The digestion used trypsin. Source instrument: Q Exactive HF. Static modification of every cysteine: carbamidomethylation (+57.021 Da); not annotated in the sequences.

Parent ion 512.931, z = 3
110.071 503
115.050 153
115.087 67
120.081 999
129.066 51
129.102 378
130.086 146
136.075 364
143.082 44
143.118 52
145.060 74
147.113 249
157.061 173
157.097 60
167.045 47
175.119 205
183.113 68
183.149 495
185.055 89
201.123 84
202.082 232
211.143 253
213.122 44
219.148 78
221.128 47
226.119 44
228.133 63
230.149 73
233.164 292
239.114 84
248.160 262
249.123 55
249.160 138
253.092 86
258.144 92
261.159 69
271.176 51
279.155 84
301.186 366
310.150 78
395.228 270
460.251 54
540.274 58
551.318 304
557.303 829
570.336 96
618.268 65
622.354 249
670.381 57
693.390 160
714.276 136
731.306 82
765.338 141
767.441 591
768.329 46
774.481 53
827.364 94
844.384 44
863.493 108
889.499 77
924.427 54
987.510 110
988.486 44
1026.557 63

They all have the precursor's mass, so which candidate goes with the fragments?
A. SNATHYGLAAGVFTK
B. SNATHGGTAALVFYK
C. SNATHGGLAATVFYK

Choose A, SNATHYGLAAGVFTK. The counts of b and y ions that match are 10 for A, 3 for B and 3 for C.

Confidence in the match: confident, 99%
Labelled peaks: 120.08 imm F, 110.07 imm H, 129.10 y1-H2O, 136.08 imm Y, 551.32 y5, 395.23 y3, 248.16 y2, 147.11 y1, 622.35 y6, 202.08 b2, 693.39 y7, 130.09 y1-NH3, 714.28 b7-NH3, 863.49 y9, 827.36 b8-NH3, 185.06 b2-NH3, 239.11 int(TH), 731.31 b7, 310.15 int(ATH), 230.15 y2-H2O, 115.09 int(AA-CO), 1026.56 y10, 228.13 int(AGV), 157.10 int(GV), 249.12 int(FT), 129.07 int(AG), 221.13 int(FT-CO), 143.08 int(AA)
Likely co-fragmented peptide: SGLPLPGVER [z=2] - 145.06 b2, 175.12 y1, 258.14 b3, 460.25 y4, 557.30 y5, 767.44 y7